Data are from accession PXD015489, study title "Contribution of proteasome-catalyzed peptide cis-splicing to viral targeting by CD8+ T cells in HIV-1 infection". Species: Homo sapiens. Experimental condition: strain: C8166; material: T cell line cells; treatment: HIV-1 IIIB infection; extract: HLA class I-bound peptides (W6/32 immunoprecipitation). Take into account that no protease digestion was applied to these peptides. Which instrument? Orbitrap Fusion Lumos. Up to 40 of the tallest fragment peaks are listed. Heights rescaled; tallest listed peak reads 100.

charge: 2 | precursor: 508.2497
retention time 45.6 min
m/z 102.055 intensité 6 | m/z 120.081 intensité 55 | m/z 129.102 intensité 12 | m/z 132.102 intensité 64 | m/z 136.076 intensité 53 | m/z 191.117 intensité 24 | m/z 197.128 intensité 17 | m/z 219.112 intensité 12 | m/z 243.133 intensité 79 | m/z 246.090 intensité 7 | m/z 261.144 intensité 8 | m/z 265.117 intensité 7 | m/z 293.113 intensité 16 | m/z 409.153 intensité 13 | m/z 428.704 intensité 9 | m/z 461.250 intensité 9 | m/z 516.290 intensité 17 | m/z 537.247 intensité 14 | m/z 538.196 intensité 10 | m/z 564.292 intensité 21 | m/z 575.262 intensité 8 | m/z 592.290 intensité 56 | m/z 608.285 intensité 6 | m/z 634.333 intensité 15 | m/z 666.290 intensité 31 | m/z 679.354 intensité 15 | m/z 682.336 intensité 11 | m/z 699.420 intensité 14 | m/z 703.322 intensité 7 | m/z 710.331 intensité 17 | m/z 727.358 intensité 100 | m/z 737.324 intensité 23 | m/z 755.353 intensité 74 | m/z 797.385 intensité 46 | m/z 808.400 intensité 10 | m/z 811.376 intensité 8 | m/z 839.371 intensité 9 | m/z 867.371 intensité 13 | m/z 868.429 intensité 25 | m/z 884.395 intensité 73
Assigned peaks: 102.055 Imm-E, 120.081 Imm-F, 132.102 y1, 136.076 Imm-Y, 191.117 a2, 219.112 b2, 243.133 y2-H2O, 246.090 internal NM, 261.144 y2, 265.117 internal YE-CO, 293.113 internal YE, 409.153 internal NMY, 461.250 b4, 537.247 internal KNMY, 538.196 internal NMYE, 564.292 a5, 575.262 b5-NH3, 592.290 b5, 727.358 a6, 755.353 b6, 797.385 y6, 867.371 b7-NH3, 868.429 y7, 884.395 b7
Potential peptides:
1) FAKNMYEL: confident
Chemical formula: C47H70N10O13S
Calculated monoisotopic mass: 1014.4845 Da
Mass error: +0.4 ppm
Share of listed intensity explained: 78%
Observed mass: 1014.485 Da